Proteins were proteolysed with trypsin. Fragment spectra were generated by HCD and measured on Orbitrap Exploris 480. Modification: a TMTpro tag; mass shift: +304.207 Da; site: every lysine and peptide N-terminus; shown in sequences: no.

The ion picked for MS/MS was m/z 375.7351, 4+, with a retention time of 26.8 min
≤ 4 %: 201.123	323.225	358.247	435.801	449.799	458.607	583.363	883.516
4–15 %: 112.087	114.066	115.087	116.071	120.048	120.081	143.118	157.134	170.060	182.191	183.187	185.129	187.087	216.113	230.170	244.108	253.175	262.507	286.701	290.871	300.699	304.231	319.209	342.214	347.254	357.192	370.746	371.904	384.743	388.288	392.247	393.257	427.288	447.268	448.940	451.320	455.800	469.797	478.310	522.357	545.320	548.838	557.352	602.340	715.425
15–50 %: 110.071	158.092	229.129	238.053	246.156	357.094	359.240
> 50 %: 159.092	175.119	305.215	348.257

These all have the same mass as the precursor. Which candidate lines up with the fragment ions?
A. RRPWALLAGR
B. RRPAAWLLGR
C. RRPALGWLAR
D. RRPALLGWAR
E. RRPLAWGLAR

Final answer: C, RRPALGWLAR.

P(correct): 0.99
Fragment assignments:
112.087,immonium R-NH3
157.134,int(AL-CO)
158.092,y1-NH3
159.092,immonium W
175.119,y1
185.129,int(AL)
216.113,int(GW-CO)
229.129,y2-NH3
244.108,int(GW)
246.156,y2
262.507,b4(3+)
300.699,b2-NH3(2+)
305.215,intact tag
319.209,b6(3+)
342.214,y3-NH3
357.192,int(LGW)
359.240,y3
384.743,b4-NH3(2+)
393.257,b4(2+)
449.799,b5(2+)
469.797,b6-NH3(2+)
478.310,b6(2+)
545.320,y4
602.340,y5
715.425,y6
883.516,y8